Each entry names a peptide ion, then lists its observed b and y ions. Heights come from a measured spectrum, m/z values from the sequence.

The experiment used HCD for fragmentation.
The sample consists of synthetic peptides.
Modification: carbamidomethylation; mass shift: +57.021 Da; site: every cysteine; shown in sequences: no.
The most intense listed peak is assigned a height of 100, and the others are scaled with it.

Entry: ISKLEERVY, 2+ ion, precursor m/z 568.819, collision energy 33
182.08  9 = y1
201.12  7 = b2
281.15  1 = y2
329.22  7 = b3
428.75  4 = b7^2
437.25  6 = y3
442.30  8 = b4
468.76  46 = y7^2
478.28  3 = b8^2
512.28  50 = y8^2
566.29  24 = y4
571.34  2 = b5
695.34  63 = y5
808.42  100 = y6
856.49  1 = b7
936.51  24 = y7
1023.55  25 = y8

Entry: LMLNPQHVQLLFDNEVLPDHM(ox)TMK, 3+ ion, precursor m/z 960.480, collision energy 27
147.11  7 = y1
245.13  36 = b2
358.22  7 = b3
379.20  4 = y3
438.19  14 = y7^2
472.26  14 = b4
494.73  11 = y8^2
531.28  11 = b9^2
544.27  7 = y9^2
587.82  25 = b10^2
644.37  4 = b11^2
663.30  14 = y5
665.81  11 = y11^2
717.90  4 = b12^2
775.41  11 = b13^2
796.86  4 = y13^2
832.43  18 = b14^2
834.43  4 = b7
875.38  100 = y7
896.96  39 = b15^2
933.50  21 = b8
946.49  14 = b16^2
988.46  43 = y8
1023.51  7 = y17^2
1061.56  18 = b9
1087.53  21 = y9
1092.03  7 = y18^2
1174.64  21 = b10
1204.59  21 = y20^2
1287.72  18 = b11
1330.61  7 = y11
1445.64  7 = y12
1549.82  7 = b13
1592.71  7 = y13
1792.91  7 = b15

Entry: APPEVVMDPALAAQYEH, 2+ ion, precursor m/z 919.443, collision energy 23
156.08  16 = y1
169.10  37 = b2
266.15  5 = b3
285.12  7 = y2
395.19  20 = b4
448.18  9 = y3
494.26  59 = b5
576.24  8 = y4
593.33  57 = b6
647.28  15 = y5
718.32  17 = y6
722.35  1 = y13^2
724.37  33 = b7
831.40  7 = y7
835.40  37 = y15^2
839.40  50 = b8
883.92  100 = y16^2
902.44  4 = y8
999.49  86 = y9
1007.49  4 = b10
1114.52  37 = y10
1120.57  8 = b11
1191.61  6 = b12
1245.56  46 = y11
1262.64  3 = b13
1344.63  42 = y12
1390.70  3 = b14
1443.69  9 = y13
1553.77  1 = b15
1572.74  3 = y14
1669.79  36 = y15
1682.81  3 = b16

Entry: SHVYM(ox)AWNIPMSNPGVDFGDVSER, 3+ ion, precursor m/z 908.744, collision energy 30
175.12  15 = y1
225.10  21 = b2
304.16  5 = y2
324.17  19 = b3
487.23  7 = b4
490.26  33 = y4
559.76  6 = b9^2
589.28  47 = y11^2
634.27  16 = b5
662.31  23 = y6
705.30  32 = b6
803.86  22 = y15^2
809.38  44 = y7
891.38  18 = b7
924.41  57 = y8
1005.42  39 = b8
1023.47  18 = y9
1080.50  21 = y10
1118.51  57 = b9
1119.50  34 = y20^2
1177.55  100 = y11
1291.59  6 = y12
1378.62  17 = y13
1606.72  24 = y15

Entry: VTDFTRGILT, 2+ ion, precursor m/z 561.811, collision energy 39
120.07  33 = y1
201.12  31 = b2
233.15  17 = y2
316.15  7 = b3
559.36  9 = y5
660.40  28 = y6
720.37  8 = b6
777.39  30 = b7
807.47  62 = y7
890.47  23 = b8
922.50  100 = y8
1003.56  4 = b9
1023.55  61 = y9

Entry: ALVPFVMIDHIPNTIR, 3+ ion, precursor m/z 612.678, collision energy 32
175.12  8 = y1
185.13  81 = b2
284.20  10 = b3
288.20  2 = y2
300.68  6 = y5^2
389.25  1 = y3
425.75  4 = y7^2
483.26  3 = y8^2
503.29  3 = y4
539.80  6 = y9^2
600.35  100 = y5
605.32  16 = y10^2
654.86  25 = y11^2
713.43  14 = y6
728.39  19 = y12^2
776.92  61 = y13^2
826.45  8 = y14^2
850.49  24 = y7
965.52  24 = y8
1078.60  13 = y9
1209.64  14 = y10
1308.71  5 = y11
1455.78  1 = y12

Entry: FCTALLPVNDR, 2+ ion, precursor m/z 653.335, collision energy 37
175.12  34 = y1
290.15  4 = y2
300.66  3 = y5^2
308.11  19 = b2
409.15  6 = b3
480.19  3 = b4
503.26  3 = y4
600.31  100 = y5
713.39  40 = y6
826.48  31 = y7
897.52  25 = y8
998.56  45 = y9
1158.59  2 = y10